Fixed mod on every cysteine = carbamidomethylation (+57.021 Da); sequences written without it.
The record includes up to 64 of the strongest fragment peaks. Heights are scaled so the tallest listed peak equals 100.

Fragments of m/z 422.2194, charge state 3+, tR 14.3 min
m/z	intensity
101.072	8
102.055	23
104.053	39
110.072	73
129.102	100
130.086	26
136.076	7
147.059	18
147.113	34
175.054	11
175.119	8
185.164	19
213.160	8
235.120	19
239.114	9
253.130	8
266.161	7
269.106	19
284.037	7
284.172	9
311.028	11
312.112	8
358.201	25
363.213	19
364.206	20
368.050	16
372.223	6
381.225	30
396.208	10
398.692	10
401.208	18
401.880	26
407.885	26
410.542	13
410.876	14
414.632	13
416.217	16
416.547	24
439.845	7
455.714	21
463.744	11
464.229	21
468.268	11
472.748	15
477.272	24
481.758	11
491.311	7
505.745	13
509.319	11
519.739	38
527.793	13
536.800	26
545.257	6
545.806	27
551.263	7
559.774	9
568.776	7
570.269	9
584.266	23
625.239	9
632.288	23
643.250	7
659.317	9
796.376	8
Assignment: [Carbamyl]-MHTETIKPHK
Estimated confidence: 99%
Modified residues: carbamylation on the N-terminus; Monoisotopic mass: 1263.6394 Da; Mass error: -2.4 ppm; Explained intensity: 53%; Taxon: Homo sapiens; Measured neutral mass: 1263.636 Da; Order not fixed by the main ion series: T3-T5
Fragment ions:
102.06	immonium E
104.05	immonium M
110.07	immonium H
129.10	y1-H2O
130.09	y1-NH3
147.06	a1
147.11	y1
175.05	b1
266.16	y2-H2O
284.17	y2
312.11	b2
363.21	y3-H2O
364.21	y9(3+)
381.23	y3
416.22	precursor-H2O(3+)
416.55	precursor-NH3(3+)
468.27	y8-H2O(2+)
477.27	y8(2+)
491.31	y4-H2O
509.32	y4
536.80	y9-H2O(2+)
545.81	y9(2+)
551.26	b9-NH3(2+)
559.77	b9(2+)
625.24	b5-H2O
643.25	b5

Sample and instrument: Material from Homo sapiens was analysed. The protease used was trypsin. How were the ions fragmented? By HCD.